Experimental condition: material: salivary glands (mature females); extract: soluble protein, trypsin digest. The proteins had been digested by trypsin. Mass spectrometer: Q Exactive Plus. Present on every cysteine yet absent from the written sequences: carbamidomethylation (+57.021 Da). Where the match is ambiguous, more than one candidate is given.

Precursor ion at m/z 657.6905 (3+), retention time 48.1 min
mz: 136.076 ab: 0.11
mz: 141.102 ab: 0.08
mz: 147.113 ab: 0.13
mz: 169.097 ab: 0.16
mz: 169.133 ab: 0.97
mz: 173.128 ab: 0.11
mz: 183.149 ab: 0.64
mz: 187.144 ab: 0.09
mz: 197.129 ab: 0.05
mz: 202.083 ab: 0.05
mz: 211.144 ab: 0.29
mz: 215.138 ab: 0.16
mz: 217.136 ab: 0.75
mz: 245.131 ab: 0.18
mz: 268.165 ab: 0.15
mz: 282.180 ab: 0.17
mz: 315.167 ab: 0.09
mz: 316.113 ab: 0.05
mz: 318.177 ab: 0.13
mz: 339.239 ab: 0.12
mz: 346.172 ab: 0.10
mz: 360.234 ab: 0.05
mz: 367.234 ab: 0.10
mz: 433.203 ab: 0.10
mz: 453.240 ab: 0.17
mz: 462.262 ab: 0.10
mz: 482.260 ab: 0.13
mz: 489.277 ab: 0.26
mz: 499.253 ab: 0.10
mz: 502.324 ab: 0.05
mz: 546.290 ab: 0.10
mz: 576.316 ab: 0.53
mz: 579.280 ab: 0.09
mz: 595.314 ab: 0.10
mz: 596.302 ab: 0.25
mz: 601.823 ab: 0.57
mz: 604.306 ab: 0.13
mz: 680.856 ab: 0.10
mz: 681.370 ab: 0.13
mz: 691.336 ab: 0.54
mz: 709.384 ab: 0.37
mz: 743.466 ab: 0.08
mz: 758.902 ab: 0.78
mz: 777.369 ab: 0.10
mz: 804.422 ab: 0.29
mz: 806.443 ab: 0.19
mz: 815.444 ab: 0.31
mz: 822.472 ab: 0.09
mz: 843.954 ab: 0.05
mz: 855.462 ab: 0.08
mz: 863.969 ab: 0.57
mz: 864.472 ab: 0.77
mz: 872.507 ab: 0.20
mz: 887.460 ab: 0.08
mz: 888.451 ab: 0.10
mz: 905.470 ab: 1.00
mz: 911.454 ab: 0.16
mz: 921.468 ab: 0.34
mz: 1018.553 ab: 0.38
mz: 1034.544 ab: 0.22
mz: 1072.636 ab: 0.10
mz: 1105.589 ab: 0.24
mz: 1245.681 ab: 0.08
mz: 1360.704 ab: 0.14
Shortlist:
#1 LMPLGVDNLITLSDEGRK [very high, 99%]
Error: -0.5 ppm; Explained intensity: 64%; Cleavages seen: 13 of 17; Precursor neutral mass: 1970.050 Da; Order taken from the database: L1-M2, G5-V6, N8-L9, G16-R17
Annotation:
905.470 y8
758.902 y14²⁺
864.472 y16²⁺+i
217.136 a2
183.149 internal PL-CO
863.969 y16²⁺
691.336 y6
576.316 y16³⁺
1018.553 y9
815.444 y15²⁺
211.144 internal PL
804.422 y7
489.277 y4
596.302 internal PLGVDN
806.443 y15-H2O²⁺
245.131 b2
453.240 y8²⁺
215.138 internal IT
268.165 internal PLG
1360.704 y12
482.260 internal PLGVD
604.306 y5
147.113 y1
346.172 y6²⁺
680.856 y12²⁺
367.234 internal PLGV
187.144 internal IT-CO
855.462 y16-NH3²⁺
887.460 y8-H2O
1245.681 y11
360.234 y3
197.129 internal IT-H2O